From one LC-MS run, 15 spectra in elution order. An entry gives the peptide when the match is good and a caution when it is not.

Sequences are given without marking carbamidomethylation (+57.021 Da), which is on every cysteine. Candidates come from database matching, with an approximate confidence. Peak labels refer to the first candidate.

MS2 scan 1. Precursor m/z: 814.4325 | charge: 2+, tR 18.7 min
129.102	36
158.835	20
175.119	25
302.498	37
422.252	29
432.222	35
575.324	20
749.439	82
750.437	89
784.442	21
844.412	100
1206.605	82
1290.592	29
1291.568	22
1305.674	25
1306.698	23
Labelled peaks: 175.119 y1 +R | 432.222 y3 +QQ(deam) | 844.412 y7 | 1206.605 y10 +SFK | 1305.674 y11 +V | 422.252 b4 | 784.442 b7 +SFK
Peptide: KGHVSFKPSLDQQ(deam)R
Match confidence: low, 50%
Competing matches: KGHVSFKPSLDQ(deam)QR [low, 40%]
The peaks do not settle the modification site.
Protein match: Inter-alpha-trypsin inhibitor heavy chain H3 (ITIH3, Q06033) | Protein positions: 221-234

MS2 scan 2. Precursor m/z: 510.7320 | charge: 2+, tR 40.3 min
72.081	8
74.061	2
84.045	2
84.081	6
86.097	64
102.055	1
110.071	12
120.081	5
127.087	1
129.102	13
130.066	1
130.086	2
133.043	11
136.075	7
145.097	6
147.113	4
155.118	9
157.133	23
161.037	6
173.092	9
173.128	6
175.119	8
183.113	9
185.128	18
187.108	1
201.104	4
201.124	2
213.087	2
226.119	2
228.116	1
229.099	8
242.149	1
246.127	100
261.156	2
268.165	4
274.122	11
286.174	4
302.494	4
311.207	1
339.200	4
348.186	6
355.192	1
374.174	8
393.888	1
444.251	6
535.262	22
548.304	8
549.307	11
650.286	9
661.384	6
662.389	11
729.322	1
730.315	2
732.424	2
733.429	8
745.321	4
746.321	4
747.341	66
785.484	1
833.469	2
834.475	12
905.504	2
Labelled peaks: 175.119 y1 +R | 535.262 y4 +GTW(ox) | 650.286 y5 +D | 747.341 y6 +P | 374.174 y6 2+ | 274.122 b2 +CL | 730.315 y6-NH3 | 133.043 a1 | 246.127 a2 | 213.087 int. PD | 74.061 imm T | 86.097 imm L/I
Peptide: CLPDGTW(ox)R
Match confidence: low, 60%
Competing matches: another sequence or form [low, 40%]

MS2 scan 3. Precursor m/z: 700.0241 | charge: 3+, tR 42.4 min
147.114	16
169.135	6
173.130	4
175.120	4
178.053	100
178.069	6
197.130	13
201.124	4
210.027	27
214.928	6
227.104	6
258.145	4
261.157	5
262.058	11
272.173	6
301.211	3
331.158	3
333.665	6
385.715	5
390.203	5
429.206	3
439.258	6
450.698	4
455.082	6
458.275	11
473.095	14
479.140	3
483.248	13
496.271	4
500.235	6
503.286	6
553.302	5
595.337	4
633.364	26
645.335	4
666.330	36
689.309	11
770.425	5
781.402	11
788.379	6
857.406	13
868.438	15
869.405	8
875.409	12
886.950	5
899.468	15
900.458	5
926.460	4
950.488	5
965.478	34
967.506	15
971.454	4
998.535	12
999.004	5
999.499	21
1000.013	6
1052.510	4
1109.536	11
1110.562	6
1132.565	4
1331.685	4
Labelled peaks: 175.120 y1 +R | 1132.565 y10 | 788.379 y14 2+ | 999.499 y18 2+ | 197.130 b2 +VP | 965.478 b9 | 483.248 b9 2+ | 169.135 a2
Peptide: VPLPDEGKEVATRATNDER via the M+1 peak
Match confidence: very low, 30%
Competing matches: another sequence or form [medium, 70%]

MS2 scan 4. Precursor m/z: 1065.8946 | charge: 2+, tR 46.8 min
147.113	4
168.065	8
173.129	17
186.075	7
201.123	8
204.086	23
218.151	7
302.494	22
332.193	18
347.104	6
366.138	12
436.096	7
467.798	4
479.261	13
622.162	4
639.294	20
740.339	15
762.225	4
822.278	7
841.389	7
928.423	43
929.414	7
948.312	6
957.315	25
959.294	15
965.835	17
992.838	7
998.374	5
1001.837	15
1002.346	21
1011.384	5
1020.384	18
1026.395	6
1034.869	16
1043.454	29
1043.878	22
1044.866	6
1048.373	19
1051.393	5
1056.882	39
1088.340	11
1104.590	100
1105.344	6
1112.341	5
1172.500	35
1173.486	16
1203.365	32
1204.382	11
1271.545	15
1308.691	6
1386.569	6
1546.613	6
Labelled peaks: 147.113 y1 +K | 218.151 y2 +A | 332.193 y3 +N | 479.261 y4 +F | 639.294 y5 +C | 740.339 y6 +T | 841.389 y7 +T | 928.423 y8 +S | 1043.454 y9 +D | 1172.500 y10 +E | 1271.545 y11 +V | 1386.569 y12 +D | 1546.613 y13 +C | 965.835 y16 2+ +GE(k)C | 201.123 b2 +SL | 959.294 b8 | 1088.340 b9 +E | 1203.365 b10 +D | 957.315 y16-NH3 2+ | 173.129 a2 | 1056.882 precursor-H2O 2+ | 436.096 int. CCD
Peptide: SLGECCDVEDSTTCFNAK plus a potassium ion in place of a proton (+37.956 Da), site not determined
Match confidence: fairly high, 90%
Protein match: Vitamin D-binding protein (GC, P02774) | Protein positions: 371-388

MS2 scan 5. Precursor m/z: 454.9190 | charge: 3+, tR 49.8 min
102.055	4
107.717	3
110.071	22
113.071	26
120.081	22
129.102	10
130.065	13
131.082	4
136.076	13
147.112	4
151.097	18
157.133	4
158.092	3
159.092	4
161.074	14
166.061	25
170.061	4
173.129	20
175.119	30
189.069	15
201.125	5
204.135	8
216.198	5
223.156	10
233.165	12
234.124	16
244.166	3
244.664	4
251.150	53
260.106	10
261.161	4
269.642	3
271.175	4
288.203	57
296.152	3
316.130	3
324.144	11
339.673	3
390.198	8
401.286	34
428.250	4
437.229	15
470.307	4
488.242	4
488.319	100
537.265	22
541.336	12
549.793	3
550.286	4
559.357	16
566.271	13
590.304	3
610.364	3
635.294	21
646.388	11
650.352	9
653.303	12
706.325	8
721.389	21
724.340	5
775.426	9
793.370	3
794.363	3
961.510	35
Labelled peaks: no assignments
Peptide: unidentified

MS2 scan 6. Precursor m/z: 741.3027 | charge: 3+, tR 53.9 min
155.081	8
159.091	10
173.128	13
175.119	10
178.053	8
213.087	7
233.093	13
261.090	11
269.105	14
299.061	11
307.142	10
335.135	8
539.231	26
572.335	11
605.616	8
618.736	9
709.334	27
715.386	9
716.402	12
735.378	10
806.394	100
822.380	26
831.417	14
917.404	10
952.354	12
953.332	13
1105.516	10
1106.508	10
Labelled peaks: 307.142 y2 +CK | 539.231 y4 +TM | 709.334 y6 +GL | 806.394 y7 +P | 1105.516 y10 +GNQ | 269.105 b2 +MH | 953.332 b8 | 155.081 int. PG | 233.093 int. TM | 335.135 int. YGN
Peptide: MHSM(ox)N(deam)GFMYGNQPGLTMCK via the M+1 peak
Match confidence: low, 45%
Competing matches: MHSM(ox)N(deam)GFMYGNQ(deam)PGLTMCK [very low, 15%]; MHSM(ox)N(deam)GFMYGN(deam)QPGLTMCK [very low, 15%]; MHSMN(deam)GFM(ox)YGN(deam)QPGLTMCK [very low, 10%]; another sequence or form [very low, 15%]
Protein match: Ceruloplasmin (CP, P00450) | Protein positions: 620-638

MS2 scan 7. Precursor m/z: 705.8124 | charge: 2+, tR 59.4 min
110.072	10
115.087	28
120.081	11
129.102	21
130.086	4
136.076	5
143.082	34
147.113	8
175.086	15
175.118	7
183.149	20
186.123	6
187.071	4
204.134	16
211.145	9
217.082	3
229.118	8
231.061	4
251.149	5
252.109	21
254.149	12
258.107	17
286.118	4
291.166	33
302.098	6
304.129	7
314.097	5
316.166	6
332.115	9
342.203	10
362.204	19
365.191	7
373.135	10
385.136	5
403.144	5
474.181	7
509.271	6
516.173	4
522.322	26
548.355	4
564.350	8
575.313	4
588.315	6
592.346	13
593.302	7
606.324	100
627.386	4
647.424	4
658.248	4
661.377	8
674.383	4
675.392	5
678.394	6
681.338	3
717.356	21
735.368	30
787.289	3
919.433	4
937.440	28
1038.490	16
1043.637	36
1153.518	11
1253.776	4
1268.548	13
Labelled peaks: 147.113 y1 +K | 204.134 y2 +G | 291.166 y3 +S | 362.204 y4 +A | 509.271 y5 +F | 606.324 y6 +P | 735.368 y7 +E | 937.440 y8 +W(ox) | 1038.490 y9 +T | 1153.518 y10 +D | 1268.548 y11 +D | 143.082 b2 +AA | 258.107 b3 +D | 373.135 b4 +D | 474.181 b5 +T | 129.102 y1-H2O | 130.086 y1-NH3 | 186.123 y2-H2O | 588.315 y6-H2O | 717.356 y7-H2O | 919.433 y8-H2O | 658.248 b6-H2O | 787.289 b7-H2O | 115.087 a2 | 187.071 int. AD | 217.082 int. DT | 231.061 int. DD | 286.118 int. TW(ox)-H2O | 302.098 int. ADD | 304.129 int. TW(ox) | 316.166 int. PFA | 403.144 int. ADDT | 120.081 imm F
Peptide: AADDTW(ox)EPFASGK
Match confidence: fairly high, 90%
Modifications: oxidation on W6 | Cleavages seen: 11 of 12 | Protein match: Transthyretin (TTR, P02766) | Protein positions: 56-68

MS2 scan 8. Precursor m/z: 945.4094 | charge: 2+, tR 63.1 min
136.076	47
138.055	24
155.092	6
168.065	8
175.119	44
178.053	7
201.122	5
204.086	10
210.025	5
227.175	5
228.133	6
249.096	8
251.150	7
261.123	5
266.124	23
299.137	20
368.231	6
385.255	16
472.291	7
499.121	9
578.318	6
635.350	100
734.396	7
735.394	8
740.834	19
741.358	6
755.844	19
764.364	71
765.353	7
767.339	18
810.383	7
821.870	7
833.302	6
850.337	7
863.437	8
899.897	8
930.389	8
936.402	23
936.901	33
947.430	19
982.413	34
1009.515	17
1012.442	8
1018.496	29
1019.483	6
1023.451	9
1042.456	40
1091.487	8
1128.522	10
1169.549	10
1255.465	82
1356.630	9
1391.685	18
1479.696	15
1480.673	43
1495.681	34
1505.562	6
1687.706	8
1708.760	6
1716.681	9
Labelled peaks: 175.119 y1 +R | 385.255 y3 +PL | 472.291 y4 +S | 635.350 y5 +Y | 1018.496 y9 | 1391.685 y12 +PYI | 821.870 y14 2+ +D(na)N | 499.121 b4 | 1255.465 b11 | 1505.562 b13 +YS | 368.231 y3-NH3 | 936.402 precursor-H2O 2+ | 936.901 precursor-NH3 2+ | 261.123 int. PY | 136.076 imm Y
Peptide: SCDNPYIPNGDYSPLR + a sodium ion in place of a proton (+21.982 Da) (site open)
Match confidence: low, 40%
Competing matches: another sequence or form [low, 60%]

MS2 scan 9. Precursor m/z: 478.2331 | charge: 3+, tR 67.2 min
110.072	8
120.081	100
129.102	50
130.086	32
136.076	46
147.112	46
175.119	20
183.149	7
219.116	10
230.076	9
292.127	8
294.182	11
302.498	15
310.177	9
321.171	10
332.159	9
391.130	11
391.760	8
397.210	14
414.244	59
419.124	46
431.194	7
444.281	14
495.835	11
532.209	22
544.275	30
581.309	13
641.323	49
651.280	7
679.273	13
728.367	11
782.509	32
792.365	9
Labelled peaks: 147.112 y1 +K | 310.177 y2 +Y | 397.210 y3 +S | 544.275 y4 +F | 641.323 y5 +P | 321.171 y5 2+ | 419.124 b3 +E(al)QH | 532.209 b4 +L | 679.273 b5 +F | 792.365 b6 +L | 129.102 y1-H2O | 130.086 y1-NH3 | 391.130 a3 | 651.280 a5 | 332.159 int. PFS | 110.072 imm H | 120.081 imm F | 136.076 imm Y
Peptide: EQHLFLPFSYK with an aluminium ion in place of three protons (+23.958 Da) (unlocalised)
Match confidence: fairly high, 90%
Protein match: Apolipoprotein B-100 (APOB, P04114) | Protein positions: 263-273

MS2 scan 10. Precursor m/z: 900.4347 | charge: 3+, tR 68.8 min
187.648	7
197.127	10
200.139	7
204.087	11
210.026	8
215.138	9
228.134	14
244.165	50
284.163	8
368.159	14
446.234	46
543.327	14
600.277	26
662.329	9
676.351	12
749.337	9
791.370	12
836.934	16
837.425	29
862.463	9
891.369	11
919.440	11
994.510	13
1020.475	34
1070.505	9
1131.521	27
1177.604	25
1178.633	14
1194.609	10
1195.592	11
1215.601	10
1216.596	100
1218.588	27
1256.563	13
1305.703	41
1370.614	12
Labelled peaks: 446.234 y4 | 676.351 y6 +MV | 791.370 y7 +N(deam) | 919.440 y8 +Q | 1020.475 y9 +T | 1216.596 y11 +PV | 1256.563 b11 | 1370.614 b12 +N
Peptide: EKFSDASYQSINIPVTQN(deam)MVPSSR
Match confidence: fairly high, 85%
Competing matches: another sequence or form [very low, 15%]
Modifications: deamidation on N18 | Cleavages seen: 8 of 23 | Protein match: Complement C5 (C5, P01031) | Protein positions: 516-539

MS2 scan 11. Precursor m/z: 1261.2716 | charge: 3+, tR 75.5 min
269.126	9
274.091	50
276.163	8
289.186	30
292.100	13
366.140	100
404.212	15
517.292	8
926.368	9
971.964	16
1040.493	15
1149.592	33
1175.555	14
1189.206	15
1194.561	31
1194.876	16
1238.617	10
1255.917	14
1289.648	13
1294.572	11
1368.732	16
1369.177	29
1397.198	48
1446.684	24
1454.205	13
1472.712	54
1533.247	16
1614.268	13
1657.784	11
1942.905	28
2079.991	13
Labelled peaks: 289.186 y3 +AAK | 404.212 y4 +N(deam) | 517.292 y5 +L | 1238.617 y11 | 1942.905 y17 | 971.964 y17 2+ | 2079.991 y18 +H | 1040.493 y18 2+ | 1397.198 y25 2+ | 1454.205 y26 2+ +N | 1533.247 y28 2+ +SA | 1657.784 y14-NH3 | 1294.572 b14-H2O | 269.126 int. GPN
Peptide: SLGPNSCSANGPGLYLIHGPNLYCYSDVEKLN(deam)AAK via the M+1 peak
Match confidence: fairly high, 85%
Competing matches: another sequence or form [very low, 15%]
Modifications: deamidation on N32 | Cleavages seen: 9 of 34 | Protein match: Hemopexin (HPX, P02790) | Protein positions: 412-446

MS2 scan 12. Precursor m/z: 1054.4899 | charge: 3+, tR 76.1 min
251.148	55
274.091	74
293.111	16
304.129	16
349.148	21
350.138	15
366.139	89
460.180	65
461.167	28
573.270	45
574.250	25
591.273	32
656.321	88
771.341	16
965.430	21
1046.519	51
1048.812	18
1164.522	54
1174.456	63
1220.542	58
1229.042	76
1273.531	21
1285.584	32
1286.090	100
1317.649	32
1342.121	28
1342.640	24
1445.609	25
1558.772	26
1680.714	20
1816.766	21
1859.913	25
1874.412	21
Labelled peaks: 656.321 y5 | 771.341 y6 +D | 1174.456 y9 +CQD | 1273.531 y10 +V | 1445.609 y12 +TA | 1816.766 y15 +HSF | 965.430 y16 2+ +L | 1164.522 y20 2+ | 1229.042 y21 2+ +E | 1285.584 y22 2+ +I | 1342.121 y23 2+ +L | 349.148 b3 +QGY | 591.273 b5 +Q(deam)L | 460.180 b4-H2O | 461.167 b4-NH3 | 574.250 b5-NH3 | 251.148 int. LH | 293.111 int. YQ(deam) | 1286.090 y22 2+ iso1
Peptide: QGYQ(deam)LIEGNQVLHSFTAVCQDDGTWHR via the M+1 peak
Match confidence: low, 55%
Competing matches: Q(deam)GYQLIEGNQVLHSFTAVCQDDGTWHR via the M+1 peak [very low, 35%]
Protein match: Complement C1r subcomponent (C1R, P00736) | Protein positions: 340-366

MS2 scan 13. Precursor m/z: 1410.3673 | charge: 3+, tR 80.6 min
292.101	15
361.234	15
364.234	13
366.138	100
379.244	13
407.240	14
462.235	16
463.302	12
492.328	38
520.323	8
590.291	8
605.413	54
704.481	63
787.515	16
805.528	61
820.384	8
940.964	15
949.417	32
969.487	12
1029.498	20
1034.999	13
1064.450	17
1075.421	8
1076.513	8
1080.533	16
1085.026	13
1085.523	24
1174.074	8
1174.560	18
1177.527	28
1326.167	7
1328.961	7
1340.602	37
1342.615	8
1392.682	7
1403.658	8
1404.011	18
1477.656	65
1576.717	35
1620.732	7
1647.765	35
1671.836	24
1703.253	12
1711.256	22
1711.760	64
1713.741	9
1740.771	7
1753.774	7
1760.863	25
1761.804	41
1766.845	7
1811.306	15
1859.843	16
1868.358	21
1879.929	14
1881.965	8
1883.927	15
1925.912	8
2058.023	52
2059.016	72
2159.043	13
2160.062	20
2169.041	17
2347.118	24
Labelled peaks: no assignments
Peptide: unassigned

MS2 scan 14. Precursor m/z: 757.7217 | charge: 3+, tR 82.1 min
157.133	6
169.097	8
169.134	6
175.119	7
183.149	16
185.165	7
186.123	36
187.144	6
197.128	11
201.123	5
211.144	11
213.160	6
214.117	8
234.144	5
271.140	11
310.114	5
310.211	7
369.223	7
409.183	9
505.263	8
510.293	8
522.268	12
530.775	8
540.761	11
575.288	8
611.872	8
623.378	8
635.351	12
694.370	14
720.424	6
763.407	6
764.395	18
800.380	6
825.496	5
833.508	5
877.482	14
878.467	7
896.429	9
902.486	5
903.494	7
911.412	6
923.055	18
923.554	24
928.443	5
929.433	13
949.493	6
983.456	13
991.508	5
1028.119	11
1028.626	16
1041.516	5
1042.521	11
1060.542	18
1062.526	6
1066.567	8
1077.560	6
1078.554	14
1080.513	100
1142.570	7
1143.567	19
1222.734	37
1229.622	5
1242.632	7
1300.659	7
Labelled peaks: 175.119 y1 +R | 694.370 y5 | 896.429 y7 +SD | 983.456 y8 +S | 1080.513 y9 +P | 540.761 y9 2+ | 310.114 b3 +DGH | 409.183 b4 +V | 522.268 b5 +I | 635.351 b6 +L | 764.395 b7 +Q(deam) | 877.482 b8 +L | 1078.554 b10 +NS | 1060.542 b10-H2O | 530.775 b10-H2O 2+
Peptide: DGHVILQ(deam)LNSIPSSDFLCVR
Match confidence: high, 98%
Modifications: deamidation on Q7 | Cleavages seen: 12 of 19 | Protein match: Complement C5 (C5, P01031) | Protein positions: 1457-1476

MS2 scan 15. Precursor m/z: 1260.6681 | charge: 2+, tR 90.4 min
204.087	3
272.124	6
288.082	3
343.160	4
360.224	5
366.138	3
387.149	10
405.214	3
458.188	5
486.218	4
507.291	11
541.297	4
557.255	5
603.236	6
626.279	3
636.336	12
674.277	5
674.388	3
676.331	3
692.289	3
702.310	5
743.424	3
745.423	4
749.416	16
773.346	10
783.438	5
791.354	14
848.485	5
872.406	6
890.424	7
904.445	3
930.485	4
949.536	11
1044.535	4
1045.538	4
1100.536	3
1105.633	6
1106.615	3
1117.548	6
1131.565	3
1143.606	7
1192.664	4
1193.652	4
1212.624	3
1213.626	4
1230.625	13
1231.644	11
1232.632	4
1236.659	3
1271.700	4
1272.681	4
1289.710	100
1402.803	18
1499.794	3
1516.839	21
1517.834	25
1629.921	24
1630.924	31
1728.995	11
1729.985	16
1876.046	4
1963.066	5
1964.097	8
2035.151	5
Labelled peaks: 360.224 y3 +NVK | 507.291 y4 +F | 636.336 y5 +E | 749.416 y6 +L | 848.485 y7 +V | 949.536 y8 +T | 1105.633 y10 +GV | 1192.664 y11 +S | 1289.710 y12 +P | 1402.803 y13 +L | 1516.839 y14 +N | 1629.921 y15 +L | 1728.995 y16 +V | 1876.046 y17 +F | 1963.066 y18 +S | 387.149 b4 | 486.218 b5 +V | 557.255 b6 +A | 791.354 b8 +SF | 890.424 b9 +V | 1117.548 b11 +LN | 1230.625 b12 +L | 1271.700 y12-H2O | 1272.681 y12-NH3 | 1499.794 y14-NH3 | 626.279 b7-H2O | 773.346 b8-H2O | 872.406 b9-H2O | 1100.536 b11-NH3 | 1212.624 b12-H2O | 1213.626 b12-NH3 | 272.124 int. DGV | 288.082 int. DDG | 343.160 int. DGVA | 405.214 int. VASF | 541.297 int. PSGVTV | 1517.834 y14 iso1 | 1630.924 y15 iso1 | 1729.985 y16 iso1
Peptide: VDDGVASFVLNLPSGVTVLEFNVK via the M+1 peak
Match confidence: fairly high, 90%
Modifications: none | Cleavages seen: 17 of 23 | Protein match: Complement C5 (C5, P01031) | Protein positions: 413-436

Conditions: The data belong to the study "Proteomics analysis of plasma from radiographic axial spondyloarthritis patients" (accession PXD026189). Taxonomy: Homo sapiens. Conditions of this sample: material: depleted plasma; treatment: adalimumab; clinical group: axial spondyloarthritis, non-responder. For digestion, trypsin was used. Instrument of acquisition: Q Exactive HF.